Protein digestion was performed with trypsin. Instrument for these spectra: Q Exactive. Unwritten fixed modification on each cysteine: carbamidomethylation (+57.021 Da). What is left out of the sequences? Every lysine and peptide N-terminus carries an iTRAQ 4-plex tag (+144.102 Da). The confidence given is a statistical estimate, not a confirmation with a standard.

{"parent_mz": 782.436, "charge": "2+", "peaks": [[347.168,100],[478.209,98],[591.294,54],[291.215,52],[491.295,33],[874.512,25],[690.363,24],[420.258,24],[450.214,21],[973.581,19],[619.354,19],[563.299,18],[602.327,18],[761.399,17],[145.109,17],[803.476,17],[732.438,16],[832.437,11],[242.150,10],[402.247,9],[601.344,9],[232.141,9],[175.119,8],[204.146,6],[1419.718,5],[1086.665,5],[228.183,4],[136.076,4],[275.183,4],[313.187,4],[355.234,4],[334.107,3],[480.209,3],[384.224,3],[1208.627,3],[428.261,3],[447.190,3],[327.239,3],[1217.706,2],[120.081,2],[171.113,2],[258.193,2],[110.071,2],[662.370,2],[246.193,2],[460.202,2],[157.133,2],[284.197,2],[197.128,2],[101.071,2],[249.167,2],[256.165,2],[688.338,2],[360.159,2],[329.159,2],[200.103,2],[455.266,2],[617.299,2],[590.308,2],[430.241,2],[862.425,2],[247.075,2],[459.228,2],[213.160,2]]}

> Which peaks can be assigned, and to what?
347.17 -> b2; 478.21 -> b3; 591.29 -> b4; 291.22 -> y1; 491.30 -> y3; 874.51 -> y7; 690.36 -> b5; 420.26 -> y2; 450.21 -> a3; 973.58 -> y8; 619.35 -> y4; 563.30 -> a4; 602.33 -> y4-17; 761.40 -> b6; 145.11 -> intact tag; 803.48 -> y6; 732.44 -> y5; 832.44 -> b7; 242.15 -> internal IQ; 402.25 -> y2-18; 601.34 -> y4-18; 232.14 -> b1; 204.15 -> a1; 1086.67 -> y9; 313.19 -> internal AIQ; 355.23 -> internal IVAA; 384.22 -> internal AAIQ; 1217.71 -> y10; 171.11 -> internal VA; 662.37 -> a5; 460.20 -> b3-18; 284.20 -> internal IVA; 101.07 -> Imm-Q; 256.17 -> internal AAI; 360.16 -> internal DMI; 329.16 -> b2-18; 200.10 -> internal QA; 247.08 -> internal DM; 459.23 -> internal DMIV; 213.16 -> internal IV

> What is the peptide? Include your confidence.
SDMIVAAIQAEK
Confidence: 99%